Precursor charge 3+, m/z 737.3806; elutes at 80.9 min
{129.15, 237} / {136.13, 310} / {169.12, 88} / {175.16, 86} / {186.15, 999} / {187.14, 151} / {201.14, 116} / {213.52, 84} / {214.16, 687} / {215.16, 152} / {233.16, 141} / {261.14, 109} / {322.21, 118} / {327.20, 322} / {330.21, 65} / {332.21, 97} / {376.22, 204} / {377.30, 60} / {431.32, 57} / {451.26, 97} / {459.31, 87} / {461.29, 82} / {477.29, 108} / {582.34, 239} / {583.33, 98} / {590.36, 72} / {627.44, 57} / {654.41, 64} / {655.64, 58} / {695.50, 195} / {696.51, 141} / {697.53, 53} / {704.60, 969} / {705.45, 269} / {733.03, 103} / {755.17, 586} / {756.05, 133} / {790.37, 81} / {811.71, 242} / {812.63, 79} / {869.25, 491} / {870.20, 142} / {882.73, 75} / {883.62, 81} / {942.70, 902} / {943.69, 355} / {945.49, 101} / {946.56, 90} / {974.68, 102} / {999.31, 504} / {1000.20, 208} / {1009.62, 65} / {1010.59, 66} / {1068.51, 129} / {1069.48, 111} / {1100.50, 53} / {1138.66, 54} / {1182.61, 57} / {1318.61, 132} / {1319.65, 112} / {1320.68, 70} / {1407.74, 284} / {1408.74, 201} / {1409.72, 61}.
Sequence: NVIFDITPGDEAGRFFVNAK
Conf.: very high, 99%
Other contenders: none close
Mods: none; Elemental formula: C101H152N26O30; Monoisotopic mass: 2209.1168 Da; Mass error: +1.4 ppm; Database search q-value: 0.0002; Species: Mus musculus
Marked peaks: 186.15: a2 | 704.60: y13 2+ | 942.70: y17 2+ | 214.16: b2 | 755.17: y14 2+ | 999.31: y18 2+ | 869.25: y16 2+ | 327.20: b3 | 1407.74: y13 | 811.71: y15 2+ | 129.15: y1-H2O | 1408.74: y13 M+1 | 695.50: y13-H2O 2+ | 201.14: y2-NH3 | 332.21: y3 | 883.62: b8-NH3 | 1009.62: y9 | 627.44: y11 2+ | 431.32: y4 | 1138.66: y10

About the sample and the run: Organism: Mus musculus. Recorded for this sample: strain: TX1072 female embryonic stem cell line or derived clone; material: embryonic stem cell nuclear extract; extract: anti-FLAG immunoprecipitation, on-bead digest. The protease used was trypsin. How were the spectra acquired? On Orbitrap Fusion, using HCD. Low-resolution MS/MS; allow 0.5 m/z on fragment masses.